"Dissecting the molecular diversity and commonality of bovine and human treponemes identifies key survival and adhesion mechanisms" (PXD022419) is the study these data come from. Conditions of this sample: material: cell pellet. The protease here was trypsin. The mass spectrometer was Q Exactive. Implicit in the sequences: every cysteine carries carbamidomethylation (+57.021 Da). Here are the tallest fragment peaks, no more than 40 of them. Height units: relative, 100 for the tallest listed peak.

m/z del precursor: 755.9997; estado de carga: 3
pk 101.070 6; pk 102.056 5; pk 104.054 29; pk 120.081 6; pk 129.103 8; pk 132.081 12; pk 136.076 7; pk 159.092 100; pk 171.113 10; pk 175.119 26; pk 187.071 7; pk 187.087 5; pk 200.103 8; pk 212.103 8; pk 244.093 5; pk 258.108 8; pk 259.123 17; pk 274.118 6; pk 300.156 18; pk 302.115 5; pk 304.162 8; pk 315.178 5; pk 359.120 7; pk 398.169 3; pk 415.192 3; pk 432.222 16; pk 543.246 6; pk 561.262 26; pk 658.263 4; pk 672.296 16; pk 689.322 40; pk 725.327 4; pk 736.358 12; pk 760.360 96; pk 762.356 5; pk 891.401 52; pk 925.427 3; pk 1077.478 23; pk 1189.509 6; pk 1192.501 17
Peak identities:
101.070 → imm Q
102.056 → imm E
104.054 → imm M
159.092 → imm W
171.113 → b2
175.119 → y1
187.071 → int(GE)
200.103 → int(AQ)
244.093 → int(DGA)
258.108 → int(QE)
274.118 → int(DW-CO)
300.156 → b3
302.115 → int(DW)
304.162 → y2
359.120 → int(DDGA)
415.192 → y3-NH3
432.222 → y3
561.262 → y4
672.296 → y5-NH3
689.322 → y5
760.360 → y6
891.401 → y7
925.427 → b10-H2O
1077.478 → y8
1189.509 → b12
1192.501 → y9
Leading candidate: IGEIDDGAATMDWMAQEQER (confidence 0.99)
Error: +4.2 ppm
Explained intensity: 84%
Cleavages seen: 11 of 19
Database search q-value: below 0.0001
Observed mass: 2264.977 Da
Stretches of unproven order: I1-G2, I4-M11